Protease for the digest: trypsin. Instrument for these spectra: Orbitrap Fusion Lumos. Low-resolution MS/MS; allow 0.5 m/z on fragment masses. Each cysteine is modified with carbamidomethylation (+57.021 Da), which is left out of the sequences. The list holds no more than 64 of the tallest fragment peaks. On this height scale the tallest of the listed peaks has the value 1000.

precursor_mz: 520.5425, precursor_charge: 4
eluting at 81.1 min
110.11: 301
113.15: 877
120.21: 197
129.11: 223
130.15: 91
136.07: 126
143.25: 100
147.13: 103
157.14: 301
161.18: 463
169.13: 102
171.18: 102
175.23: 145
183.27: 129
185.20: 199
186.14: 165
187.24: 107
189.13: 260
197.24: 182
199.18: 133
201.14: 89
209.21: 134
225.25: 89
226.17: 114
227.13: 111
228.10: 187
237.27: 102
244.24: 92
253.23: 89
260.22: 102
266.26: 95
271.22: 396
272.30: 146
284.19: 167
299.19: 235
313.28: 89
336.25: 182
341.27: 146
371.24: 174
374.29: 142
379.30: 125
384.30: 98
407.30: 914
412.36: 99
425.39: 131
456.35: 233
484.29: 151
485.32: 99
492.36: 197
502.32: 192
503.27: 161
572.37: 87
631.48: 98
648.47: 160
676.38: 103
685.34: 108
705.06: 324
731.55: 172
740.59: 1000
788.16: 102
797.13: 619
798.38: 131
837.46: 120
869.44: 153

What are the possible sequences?
1. GMAGGLIAIRPPVGSAFLSHK | 0.99

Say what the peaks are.
740.59 y14 2+; 797.13 y15 2+; 161.18 a2; 705.06 y13 2+; 110.11 immonium H; 189.13 b2; 299.19 b4-H2O; 129.11 y1-H2O; 120.21 immonium F; 371.24 y3; 284.19 y2; 648.47 y12 2+; 484.29 y4; 374.29 b5; 147.13 y1; 260.22 b3; 171.18 b2-H2O; 631.48 y5

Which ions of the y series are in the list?
y1, y2, y3, y4, y5, y12, y13, y14 and y15.